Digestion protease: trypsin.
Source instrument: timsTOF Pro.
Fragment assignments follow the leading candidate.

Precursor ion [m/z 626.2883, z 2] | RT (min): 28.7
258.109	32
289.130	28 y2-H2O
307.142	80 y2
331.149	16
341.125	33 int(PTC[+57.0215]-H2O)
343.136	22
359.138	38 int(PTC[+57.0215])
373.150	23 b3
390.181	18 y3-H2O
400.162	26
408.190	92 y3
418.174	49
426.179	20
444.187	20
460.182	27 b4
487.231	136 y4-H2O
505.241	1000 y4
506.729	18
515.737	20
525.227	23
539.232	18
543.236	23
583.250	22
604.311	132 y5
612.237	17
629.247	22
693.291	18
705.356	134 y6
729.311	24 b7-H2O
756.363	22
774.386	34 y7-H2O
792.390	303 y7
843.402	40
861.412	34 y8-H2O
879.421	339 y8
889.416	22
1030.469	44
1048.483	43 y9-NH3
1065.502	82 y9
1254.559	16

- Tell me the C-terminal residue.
  Lysine (K).

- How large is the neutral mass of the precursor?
  Taking the proton mass 1.00728 off the m/z and then multiplying by 2 gives 1250.562 Da.

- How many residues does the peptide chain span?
  11 residues in total.

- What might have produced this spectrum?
  1) GEWSSTVPTC[+57.0215]K (prob. 0.99)